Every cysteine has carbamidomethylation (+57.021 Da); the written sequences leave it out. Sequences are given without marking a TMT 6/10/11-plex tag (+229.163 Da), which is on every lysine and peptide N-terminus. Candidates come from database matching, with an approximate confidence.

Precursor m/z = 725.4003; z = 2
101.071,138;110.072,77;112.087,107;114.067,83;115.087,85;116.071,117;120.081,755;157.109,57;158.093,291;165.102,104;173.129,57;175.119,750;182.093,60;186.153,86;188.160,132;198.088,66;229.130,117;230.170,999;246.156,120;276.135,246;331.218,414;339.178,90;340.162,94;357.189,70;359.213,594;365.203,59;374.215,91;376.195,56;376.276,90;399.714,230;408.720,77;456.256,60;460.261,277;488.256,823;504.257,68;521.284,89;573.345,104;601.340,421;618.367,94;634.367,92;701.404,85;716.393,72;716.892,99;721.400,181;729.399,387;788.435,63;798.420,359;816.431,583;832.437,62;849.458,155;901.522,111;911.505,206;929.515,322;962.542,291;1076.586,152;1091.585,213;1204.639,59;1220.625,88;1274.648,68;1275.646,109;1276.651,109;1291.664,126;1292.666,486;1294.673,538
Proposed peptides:
1. EELQSLFQAR (near certain)
Elemental formula: C61[13C]4H105N16[15N]O20; Calculated mass: 1448.7826 Da; Mass error: +2.4 ppm; Explained intensity: 76%; Bonds covered: 9 of 9; Protein: Myosin XVIIIb (Myo18b, E9PV66); Species: Mus musculus
Fragment matches: 230.170 = whole tag, 488.256 = b2, 120.081 = imm(F), 175.119 = y1, 359.213 = b1, 816.431 = b5, 601.340 = b3, 331.218 = a1, 729.399 = b4, 798.420 = b5-H2O, 929.515 = b6, 962.542 = y8, 158.093 = y1-NH3, 460.261 = a2, 276.135 = int FQ, 1091.585 = y9, 911.505 = b6-H2O, 721.400 = y6, 849.458 = y7, 1076.586 = b7, 101.071 = imm(Q), 246.156 = y2, 229.130 = y2-NH3, 901.522 = a6, 112.087 = imm(R-NH3), 573.345 = a3, 716.892 = precursor-NH3^2, 634.367 = y5, 374.215 = y3, 521.284 = y4, 701.404 = a4, 716.393 = precursor-H2O^2, 357.189 = y3-NH3, 504.257 = y4-NH3, 788.435 = a5, 832.437 = y7-NH3, 1204.639 = b8, 157.109 = y1-H2O

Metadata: Sample source (organism): Mus musculus. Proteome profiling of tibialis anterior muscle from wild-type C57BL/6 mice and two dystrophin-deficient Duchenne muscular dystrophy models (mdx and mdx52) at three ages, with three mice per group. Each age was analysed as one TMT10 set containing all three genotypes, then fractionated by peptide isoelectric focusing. Experimental condition: strain: C57BL/6 background; material: tibialis anterior muscle; health: mixed: healthy and Duchenne muscular dystrophy models; multiplexed genotypes: wild type, mdx, mdx52 (3 mice each); fraction: IEF fraction 42. Protease used: trypsin. Spectra from Q Exactive, fragmentation method HCD.